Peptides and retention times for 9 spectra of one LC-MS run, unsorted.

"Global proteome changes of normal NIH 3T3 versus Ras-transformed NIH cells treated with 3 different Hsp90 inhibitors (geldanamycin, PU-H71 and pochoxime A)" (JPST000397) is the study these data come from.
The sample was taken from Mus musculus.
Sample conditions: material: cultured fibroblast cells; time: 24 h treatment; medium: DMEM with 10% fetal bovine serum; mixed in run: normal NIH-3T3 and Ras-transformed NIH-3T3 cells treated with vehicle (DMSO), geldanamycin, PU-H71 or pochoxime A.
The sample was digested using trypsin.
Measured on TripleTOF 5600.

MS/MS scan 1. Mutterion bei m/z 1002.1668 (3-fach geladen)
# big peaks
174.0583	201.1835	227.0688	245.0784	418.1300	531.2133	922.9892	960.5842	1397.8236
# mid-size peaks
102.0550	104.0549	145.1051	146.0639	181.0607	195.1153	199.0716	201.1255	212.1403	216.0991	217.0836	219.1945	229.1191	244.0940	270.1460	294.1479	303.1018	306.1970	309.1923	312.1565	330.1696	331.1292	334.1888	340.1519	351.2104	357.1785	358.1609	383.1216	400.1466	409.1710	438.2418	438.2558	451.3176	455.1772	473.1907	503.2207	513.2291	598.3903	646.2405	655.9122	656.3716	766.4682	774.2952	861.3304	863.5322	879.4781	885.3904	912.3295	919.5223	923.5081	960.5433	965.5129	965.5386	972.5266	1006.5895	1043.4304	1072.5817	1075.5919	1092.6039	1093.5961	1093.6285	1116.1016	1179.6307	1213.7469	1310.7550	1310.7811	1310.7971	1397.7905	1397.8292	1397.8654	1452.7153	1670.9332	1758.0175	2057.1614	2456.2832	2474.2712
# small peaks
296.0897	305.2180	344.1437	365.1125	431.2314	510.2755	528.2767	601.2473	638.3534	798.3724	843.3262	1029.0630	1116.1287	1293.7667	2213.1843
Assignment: [Acetyl]-MEDIDQSSLVSSSADSPPRPPPAFK[iTRAQ8plex], 99%
What each peak is: 102.0550 -> Imm-E | 104.0549 -> Imm-M | 146.0639 -> a1 | 174.0583 -> b1 | 201.1255 -> internal SL | 216.0991 -> internal QS | 217.0836 -> internal ED-CO | 229.1191 -> internal DI | 244.0940 -> internal DQ | 245.0784 -> internal ED | 303.1018 -> b2 | 340.1519 -> internal EDI-H2O | 344.1437 -> internal DID | 357.1785 -> internal IDQ | 358.1609 -> internal EDI | 418.1300 -> b3 | 451.3176 -> y1 | 473.1907 -> internal EDID | 503.2207 -> a4 | 531.2133 -> b4 | 598.3903 -> y2 | 646.2405 -> b5 | 766.4682 -> y4 | 774.2952 -> b6 | 843.3262 -> b7-H2O | 861.3304 -> b7 | 863.5322 -> y5 | 879.4781 -> y14 2+ | 922.9892 -> y15 2+ | 960.5842 -> y6 | 972.5266 -> y16 2+ | 1029.0630 -> y17 2+ | 1043.4304 -> b9-H2O | 1072.5817 -> y18 2+ | 1116.1016 -> y19 2+ | 1213.7469 -> y8 | 1293.7667 -> y9-NH3 | 1310.7811 -> y9 | 1397.8236 -> y10 | 1670.9332 -> y13 | 2057.1614 -> y17 | 2213.1843 -> y19-H2O | 2456.2832 -> y21-H2O | 2474.2712 -> y21
tR = 37.6 min

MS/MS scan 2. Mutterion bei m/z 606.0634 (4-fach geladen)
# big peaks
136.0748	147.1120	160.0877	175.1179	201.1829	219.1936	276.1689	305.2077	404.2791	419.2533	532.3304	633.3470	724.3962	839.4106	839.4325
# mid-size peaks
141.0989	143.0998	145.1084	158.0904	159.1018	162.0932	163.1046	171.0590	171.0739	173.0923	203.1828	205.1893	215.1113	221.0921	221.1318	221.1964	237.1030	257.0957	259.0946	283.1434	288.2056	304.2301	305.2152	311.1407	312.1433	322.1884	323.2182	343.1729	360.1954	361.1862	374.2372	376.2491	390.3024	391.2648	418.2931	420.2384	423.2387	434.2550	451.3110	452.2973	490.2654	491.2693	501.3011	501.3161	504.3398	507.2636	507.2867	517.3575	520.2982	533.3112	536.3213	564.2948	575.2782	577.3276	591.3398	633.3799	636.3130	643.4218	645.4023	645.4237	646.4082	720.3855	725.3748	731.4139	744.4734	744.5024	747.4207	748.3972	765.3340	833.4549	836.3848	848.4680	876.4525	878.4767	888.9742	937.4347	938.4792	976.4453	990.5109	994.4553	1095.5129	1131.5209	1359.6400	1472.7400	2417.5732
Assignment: [iTRAQ8plex]-NIIVFYGSQTGTAEEFANR, 99%
What each peak is: 136.0748 -> Imm-Y | 158.0904 -> y1-NH3 | 175.1179 -> y1 | 343.1729 -> y3-NH3 | 360.1954 -> y3 | 391.2648 -> a1 | 419.2533 -> b1 | 504.3398 -> a2 | 507.2636 -> y4 | 532.3304 -> b2 | 636.3130 -> y5 | 645.4237 -> b3 | 744.5024 -> b4 | 836.3848 -> y7 | 937.4347 -> y8 | 976.4453 -> y9-H2O | 994.4553 -> y9 | 1095.5129 -> y10
tR = 39.4 min

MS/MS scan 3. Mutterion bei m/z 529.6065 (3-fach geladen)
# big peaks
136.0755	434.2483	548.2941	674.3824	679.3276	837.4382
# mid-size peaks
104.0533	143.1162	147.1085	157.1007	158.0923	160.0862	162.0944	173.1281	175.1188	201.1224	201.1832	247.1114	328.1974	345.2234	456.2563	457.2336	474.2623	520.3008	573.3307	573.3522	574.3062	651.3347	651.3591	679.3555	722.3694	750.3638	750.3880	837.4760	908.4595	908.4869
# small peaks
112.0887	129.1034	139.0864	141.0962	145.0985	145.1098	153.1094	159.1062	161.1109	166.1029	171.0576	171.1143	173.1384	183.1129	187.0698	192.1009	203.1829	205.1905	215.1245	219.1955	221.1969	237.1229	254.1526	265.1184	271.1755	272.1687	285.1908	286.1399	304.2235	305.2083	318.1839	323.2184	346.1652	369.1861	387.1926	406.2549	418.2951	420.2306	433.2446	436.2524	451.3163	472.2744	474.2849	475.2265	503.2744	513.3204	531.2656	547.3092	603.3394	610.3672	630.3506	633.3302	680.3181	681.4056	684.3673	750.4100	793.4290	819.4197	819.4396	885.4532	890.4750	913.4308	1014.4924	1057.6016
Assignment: [iTRAQ8plex]-ENMAYTVEGIR, 99%
What each peak is: 104.0533 -> Imm-M | 136.0755 -> Imm-Y | 158.0923 -> y1-NH3 | 173.1281 -> internal TV-CO | 175.1188 -> y1 | 183.1129 -> internal TV-H2O | 187.0698 -> internal EG | 201.1224 -> internal TV | 237.1229 -> internal YT-CO | 265.1184 -> internal YT | 271.1755 -> y2-NH3 | 286.1399 -> internal VEG | 305.2083 -> whole tag | 328.1974 -> y3-NH3 | 345.2234 -> y3 | 406.2549 -> a1 | 434.2483 -> b1 | 456.2563 -> y4-H2O | 457.2336 -> y4-NH3 | 474.2623 -> y4 | 520.3008 -> a2 | 531.2656 -> b2-NH3 | 548.2941 -> b2 | 573.3307 -> y5 | 651.3347 -> a3 | 674.3824 -> y6 | 679.3276 -> b3 | 750.3638 -> b4 | 819.4396 -> y7-H2O | 837.4382 -> y7 | 890.4750 -> y8-H2O | 908.4869 -> y8 | 913.4308 -> b5 | 1014.4924 -> b6
tR = 30.1 min

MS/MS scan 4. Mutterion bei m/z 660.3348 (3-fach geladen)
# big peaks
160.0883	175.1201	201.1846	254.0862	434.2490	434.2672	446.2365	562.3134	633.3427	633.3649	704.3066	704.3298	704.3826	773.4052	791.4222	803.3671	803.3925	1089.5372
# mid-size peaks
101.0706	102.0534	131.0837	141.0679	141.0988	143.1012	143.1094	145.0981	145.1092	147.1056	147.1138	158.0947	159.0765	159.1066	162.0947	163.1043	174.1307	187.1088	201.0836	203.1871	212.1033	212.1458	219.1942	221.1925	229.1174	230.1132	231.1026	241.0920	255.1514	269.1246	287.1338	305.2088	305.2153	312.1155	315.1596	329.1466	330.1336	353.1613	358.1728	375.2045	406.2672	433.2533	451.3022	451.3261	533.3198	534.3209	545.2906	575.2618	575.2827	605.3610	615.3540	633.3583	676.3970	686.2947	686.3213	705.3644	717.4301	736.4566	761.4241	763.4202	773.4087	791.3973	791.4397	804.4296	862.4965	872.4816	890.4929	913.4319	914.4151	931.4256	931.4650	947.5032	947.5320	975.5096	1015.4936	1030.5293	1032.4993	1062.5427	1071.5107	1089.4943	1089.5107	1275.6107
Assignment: [iTRAQ8plex]-EQAASVGTQVEEAAER, 99%
What each peak is: 101.0706 -> Imm-Q | 131.0837 -> internal AS-CO | 141.0679 -> internal AS-H2O | 158.0947 -> y1-NH3 | 159.0765 -> internal AS | 175.1201 -> y1 | 187.1088 -> internal SV | 212.1033 -> internal TQ-H2O | 229.1174 -> internal VE | 230.1132 -> internal TQ | 287.1338 -> y2-NH3 | 305.2153 -> whole tag | 330.1336 -> internal EEA | 358.1728 -> y3-NH3 | 375.2045 -> y3 | 406.2672 -> a1 | 434.2490 -> b1 | 446.2365 -> y4 | 534.3209 -> a2 | 545.2906 -> b2-NH3 | 562.3134 -> b2 | 575.2827 -> y5 | 605.3610 -> a3 | 633.3583 -> b3 | 676.3970 -> a4 | 686.3213 -> y6-H2O | 704.3298 -> y6 | 704.3826 -> b4 | 773.4087 -> b5-H2O | 791.4222 -> b5 | 803.3925 -> y7 | 862.4965 -> a6 | 872.4816 -> b6-H2O | 890.4929 -> b6 | 913.4319 -> y8-H2O | 914.4151 -> y8-NH3 | 931.4650 -> y8 | 947.5032 -> b7 | 1030.5293 -> b8-H2O | 1032.4993 -> y9 | 1071.5107 -> y10-H2O | 1089.5107 -> y10 | 1275.6107 -> y12
tR = 27.9 min

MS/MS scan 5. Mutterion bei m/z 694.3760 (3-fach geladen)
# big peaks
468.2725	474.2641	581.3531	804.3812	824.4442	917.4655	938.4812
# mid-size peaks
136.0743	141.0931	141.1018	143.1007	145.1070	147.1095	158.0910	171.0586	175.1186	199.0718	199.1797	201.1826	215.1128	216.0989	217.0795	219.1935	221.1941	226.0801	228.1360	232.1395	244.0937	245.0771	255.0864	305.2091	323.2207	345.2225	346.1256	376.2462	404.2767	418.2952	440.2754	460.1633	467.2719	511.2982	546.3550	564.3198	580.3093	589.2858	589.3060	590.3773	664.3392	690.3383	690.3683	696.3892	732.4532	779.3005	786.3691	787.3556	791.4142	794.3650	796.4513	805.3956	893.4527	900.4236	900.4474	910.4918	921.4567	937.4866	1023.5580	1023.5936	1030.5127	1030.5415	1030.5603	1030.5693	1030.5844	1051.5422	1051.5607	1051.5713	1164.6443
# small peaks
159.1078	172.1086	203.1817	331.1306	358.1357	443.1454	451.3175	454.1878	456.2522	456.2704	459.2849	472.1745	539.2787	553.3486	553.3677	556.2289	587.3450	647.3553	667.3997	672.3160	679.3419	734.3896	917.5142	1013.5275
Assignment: [iTRAQ8plex]-YINENLIINTDELGR, 99%
What each peak is: 136.0743 -> Imm-Y | 158.0910 -> y1-NH3 | 175.1186 -> y1 | 199.0718 -> internal TD-H2O | 215.1128 -> y2-NH3 | 216.0989 -> internal NT | 217.0795 -> internal TD | 226.0801 -> internal NE-H2O | 232.1395 -> y2 | 244.0937 -> internal NE | 245.0771 -> internal DE | 305.2091 -> whole tag | 345.2225 -> y3 | 346.1256 -> internal TDE | 358.1357 -> internal NEN | 440.2754 -> a1 | 456.2522 -> y4-H2O | 460.1633 -> internal NTDE | 468.2725 -> b1 | 474.2641 -> y4 | 553.3677 -> a2 | 581.3531 -> b2 | 589.2858 -> y5 | 667.3997 -> a3 | 690.3383 -> y6 | 786.3691 -> y7-H2O | 787.3556 -> y7-NH3 | 796.4513 -> a4 | 804.3812 -> y7 | 824.4442 -> b4 | 900.4474 -> y8-NH3 | 910.4918 -> a5 | 917.4655 -> y8 | 921.4567 -> b5-NH3 | 938.4812 -> b5 | 1013.5275 -> y9-NH3 | 1030.5603 -> y9 | 1051.5713 -> b6 | 1164.6443 -> b7
tR = 39.9 min

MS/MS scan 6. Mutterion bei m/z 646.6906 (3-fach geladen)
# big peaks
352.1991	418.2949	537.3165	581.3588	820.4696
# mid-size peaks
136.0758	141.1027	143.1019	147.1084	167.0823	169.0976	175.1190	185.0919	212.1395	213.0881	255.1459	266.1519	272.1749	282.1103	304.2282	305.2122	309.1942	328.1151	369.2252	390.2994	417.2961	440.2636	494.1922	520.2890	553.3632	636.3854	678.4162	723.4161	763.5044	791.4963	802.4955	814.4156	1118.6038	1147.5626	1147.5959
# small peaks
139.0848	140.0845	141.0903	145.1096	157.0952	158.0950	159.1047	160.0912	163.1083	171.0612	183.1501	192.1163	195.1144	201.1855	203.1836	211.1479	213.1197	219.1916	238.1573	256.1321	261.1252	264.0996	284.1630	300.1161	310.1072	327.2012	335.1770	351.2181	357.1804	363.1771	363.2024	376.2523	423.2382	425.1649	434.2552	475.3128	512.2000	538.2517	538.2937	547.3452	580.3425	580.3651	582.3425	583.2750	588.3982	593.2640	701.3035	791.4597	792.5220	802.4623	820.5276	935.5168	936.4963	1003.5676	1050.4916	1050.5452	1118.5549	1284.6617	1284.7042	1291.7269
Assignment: [iTRAQ8plex]-IYPLPDDPSVPAPPR, 99%
What each peak is: 136.0758 -> Imm-Y | 141.1027 -> internal PA-CO | 158.0950 -> y1-NH3 | 167.0823 -> internal PS-H2O | 169.0976 -> internal PA | 175.1190 -> y1 | 185.0919 -> internal PS | 195.1144 -> internal PP | 213.0881 -> internal PD | 255.1459 -> y2-NH3 | 261.1252 -> internal YP | 266.1519 -> internal PAP | 272.1749 -> y2 | 284.1630 -> internal PSV | 305.2122 -> whole tag | 328.1151 -> internal PDD | 352.1991 -> y3-NH3 | 363.2024 -> internal PAPP | 369.2252 -> y3 | 390.2994 -> a1 | 418.2949 -> b1 | 423.2382 -> y4-NH3 | 425.1649 -> internal PDDP | 440.2636 -> y4 | 512.2000 -> internal PDDPS | 520.2890 -> y5-NH3 | 537.3165 -> y5 | 538.2517 -> internal PLPDD | 553.3632 -> a2 | 581.3588 -> b2 | 636.3854 -> y6 | 678.4162 -> b3 | 723.4161 -> y7 | 763.5044 -> a4 | 791.4963 -> b4 | 802.4623 -> y8-H2O | 820.4696 -> y8 | 1003.5676 -> b6 | 1118.6038 -> b7 | 1147.5626 -> y11 | 1284.6617 -> b9-H2O
tR = 34.3 min

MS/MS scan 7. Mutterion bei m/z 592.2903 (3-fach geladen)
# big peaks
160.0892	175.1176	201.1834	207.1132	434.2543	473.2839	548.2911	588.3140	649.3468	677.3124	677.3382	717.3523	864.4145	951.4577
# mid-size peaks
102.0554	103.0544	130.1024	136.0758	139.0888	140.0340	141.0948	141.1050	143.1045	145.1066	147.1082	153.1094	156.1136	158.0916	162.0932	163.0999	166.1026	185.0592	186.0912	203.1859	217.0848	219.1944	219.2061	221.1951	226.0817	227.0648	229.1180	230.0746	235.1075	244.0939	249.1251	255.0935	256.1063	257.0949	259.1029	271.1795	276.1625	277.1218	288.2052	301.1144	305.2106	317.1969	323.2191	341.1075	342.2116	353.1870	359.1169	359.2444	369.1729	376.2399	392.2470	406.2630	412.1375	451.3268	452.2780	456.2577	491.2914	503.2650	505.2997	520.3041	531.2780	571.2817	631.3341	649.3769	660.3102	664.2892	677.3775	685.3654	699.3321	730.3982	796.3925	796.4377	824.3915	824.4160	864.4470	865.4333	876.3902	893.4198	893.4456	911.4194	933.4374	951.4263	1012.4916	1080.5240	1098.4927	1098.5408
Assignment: [iTRAQ8plex]-ENEFSFEDNAIR, 99%
What each peak is: 102.0554 -> Imm-E | 158.0916 -> y1-NH3 | 175.1176 -> y1 | 207.1132 -> internal FS-CO | 226.0817 -> internal NE-H2O | 235.1075 -> internal FS | 244.0939 -> internal NE | 271.1795 -> y2-NH3 | 288.2052 -> y2 | 301.1144 -> internal DNA | 305.2106 -> whole tag | 342.2116 -> y3-NH3 | 359.2444 -> y3 | 406.2630 -> a1 | 434.2543 -> b1 | 456.2577 -> y4-NH3 | 473.2839 -> y4 | 520.3041 -> a2 | 531.2780 -> b2-NH3 | 548.2911 -> b2 | 571.2817 -> y5-NH3 | 588.3140 -> y5 | 649.3468 -> a3 | 660.3102 -> b3-NH3 | 677.3382 -> b3 | 699.3321 -> y6-H2O | 717.3523 -> y6 | 824.4160 -> b4 | 864.4145 -> y7 | 893.4198 -> b5-H2O | 933.4374 -> y8-H2O | 951.4577 -> y8 | 1080.5240 -> y9-H2O | 1098.5408 -> y9
tR = 31.9 min

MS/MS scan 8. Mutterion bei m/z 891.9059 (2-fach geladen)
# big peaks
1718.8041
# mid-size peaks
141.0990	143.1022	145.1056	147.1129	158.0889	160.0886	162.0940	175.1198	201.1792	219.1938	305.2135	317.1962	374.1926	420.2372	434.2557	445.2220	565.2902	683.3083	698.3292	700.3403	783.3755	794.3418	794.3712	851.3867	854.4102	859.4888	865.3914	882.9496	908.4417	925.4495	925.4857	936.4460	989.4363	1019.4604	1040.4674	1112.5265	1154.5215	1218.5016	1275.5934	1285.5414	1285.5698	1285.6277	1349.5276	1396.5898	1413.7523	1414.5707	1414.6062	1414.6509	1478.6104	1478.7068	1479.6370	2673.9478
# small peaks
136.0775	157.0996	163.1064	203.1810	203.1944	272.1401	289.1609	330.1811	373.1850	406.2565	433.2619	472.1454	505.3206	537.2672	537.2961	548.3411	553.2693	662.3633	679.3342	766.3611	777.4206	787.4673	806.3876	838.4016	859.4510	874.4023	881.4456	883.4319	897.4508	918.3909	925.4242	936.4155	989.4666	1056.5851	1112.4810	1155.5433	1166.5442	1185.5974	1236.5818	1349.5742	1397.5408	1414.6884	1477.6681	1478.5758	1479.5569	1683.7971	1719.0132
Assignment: [iTRAQ8plex]-EMNDAAM[Oxidation]FYTNR, 99%
What each peak is: 136.0775 -> Imm-Y | 175.1198 -> y1 | 272.1401 -> y2-NH3 | 289.1609 -> y2 | 305.2135 -> whole tag | 373.1850 -> y3-NH3 | 406.2565 -> a1 | 434.2557 -> b1 | 537.2961 -> a2 | 553.2693 -> y4 | 565.2902 -> b2 | 679.3342 -> b3 | 683.3083 -> y5-NH3 | 700.3403 -> y5 | 783.3755 -> y6-CH4SO | 794.3712 -> b4 | 854.4102 -> y7-CH4SO | 865.3914 -> b5 | 908.4417 -> a6 | 925.4495 -> y8-CH4SO | 936.4460 -> b6 | 989.4363 -> y8 | 1154.5215 -> y10-CH4SO | 1166.5442 -> b8-CH4SO | 1218.5016 -> y10 | 1349.5742 -> y11
tR = 27.8 min

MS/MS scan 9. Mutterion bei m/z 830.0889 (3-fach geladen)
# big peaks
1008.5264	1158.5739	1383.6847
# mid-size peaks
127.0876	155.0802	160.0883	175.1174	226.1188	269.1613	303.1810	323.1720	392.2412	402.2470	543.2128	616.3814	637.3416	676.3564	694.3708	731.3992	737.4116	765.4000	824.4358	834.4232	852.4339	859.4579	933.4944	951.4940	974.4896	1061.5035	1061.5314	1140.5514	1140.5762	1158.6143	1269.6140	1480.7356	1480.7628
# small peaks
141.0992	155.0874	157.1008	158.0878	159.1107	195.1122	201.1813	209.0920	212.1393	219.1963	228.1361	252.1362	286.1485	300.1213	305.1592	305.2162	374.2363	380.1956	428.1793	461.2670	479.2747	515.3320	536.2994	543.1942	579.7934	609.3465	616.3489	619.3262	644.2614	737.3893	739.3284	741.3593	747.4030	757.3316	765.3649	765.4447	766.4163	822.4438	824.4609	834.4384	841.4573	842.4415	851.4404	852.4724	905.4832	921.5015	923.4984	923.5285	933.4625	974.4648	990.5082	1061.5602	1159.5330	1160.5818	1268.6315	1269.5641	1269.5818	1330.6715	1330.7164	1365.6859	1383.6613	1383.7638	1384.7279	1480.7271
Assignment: [iTRAQ8plex]-SSGTGASVGPPQPSDQDTLVQR, 99%
What each peak is: 127.0876 -> internal GP-CO | 155.0802 -> internal GP | 175.1174 -> y1 | 195.1122 -> internal PP | 226.1188 -> internal PQ | 228.1361 -> internal VQ | 252.1362 -> internal GPP | 286.1485 -> y2-NH3 | 300.1213 -> internal PSD | 303.1810 -> y2 | 323.1720 -> internal PPQ | 380.1956 -> internal GPPQ | 392.2412 -> b1 | 402.2470 -> y3 | 428.1793 -> internal QPSD | 461.2670 -> b2-H2O | 479.2747 -> b2 | 515.3320 -> y4 | 536.2994 -> b3 | 579.7934 -> y10 2+ | 609.3465 -> a4 | 616.3814 -> y5 | 619.3262 -> b4-H2O | 637.3416 -> b4 | 676.3564 -> b5-H2O | 694.3708 -> b5 | 731.3992 -> y6 | 737.4116 -> a6 | 747.4030 -> b6-H2O | 765.4000 -> b6 | 824.4358 -> a7 | 834.4232 -> b7-H2O | 841.4573 -> y7-H2O | 842.4415 -> y7-NH3 | 852.4339 -> b7 | 859.4579 -> y7 | 933.4944 -> b8-H2O | 951.4940 -> b8 | 974.4896 -> y8 | 990.5082 -> b9-H2O | 1008.5264 -> b9 | 1061.5314 -> y9 | 1140.5762 -> y10-H2O | 1158.5739 -> y10 | 1268.6315 -> y11-H2O | 1269.6140 -> y11-NH3 | 1330.6715 -> b12 | 1365.6859 -> y12-H2O | 1383.6847 -> y12 | 1480.7356 -> y13
tR = 22.7 min